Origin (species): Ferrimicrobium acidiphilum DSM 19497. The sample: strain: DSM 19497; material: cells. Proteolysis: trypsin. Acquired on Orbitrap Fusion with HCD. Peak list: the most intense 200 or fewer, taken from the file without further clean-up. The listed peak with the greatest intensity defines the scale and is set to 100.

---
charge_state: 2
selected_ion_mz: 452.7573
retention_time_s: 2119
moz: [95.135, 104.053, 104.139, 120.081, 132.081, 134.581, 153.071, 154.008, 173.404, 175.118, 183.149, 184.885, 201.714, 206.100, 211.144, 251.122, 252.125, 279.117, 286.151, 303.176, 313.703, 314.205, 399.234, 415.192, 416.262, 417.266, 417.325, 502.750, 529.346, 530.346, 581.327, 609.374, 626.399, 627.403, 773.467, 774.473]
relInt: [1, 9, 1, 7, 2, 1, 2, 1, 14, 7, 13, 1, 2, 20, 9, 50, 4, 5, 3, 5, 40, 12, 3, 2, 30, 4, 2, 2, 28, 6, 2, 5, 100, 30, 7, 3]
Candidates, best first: {"MFPLIQR": "99%"}
Modifications: none
Elemental formula: C42H69N11O9S
Mass error: +0.0 ppm
Intensity explained: 88%
Cleavages seen: 6 of 6
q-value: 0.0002
Taxon: Ferrimicrobium acidiphilum
Cleavage: one end was not made by the enzyme
Interpreted peaks:
175.118 y1
303.176 y2
416.262 y3
529.346 y4
626.399 y5
313.703 y5++
773.467 y6
279.117 b2
286.151 y2-NH3
399.234 y3-NH3
609.374 y5-NH3
251.122 a2
183.149 internal PL-CO
211.144 internal PL
104.053 Imm-M
120.081 Imm-F
252.125 a2 iso1
314.205 y5++ iso1
417.266 y3 iso1
530.346 y4 iso1
627.403 y5 iso1
774.473 y6 iso1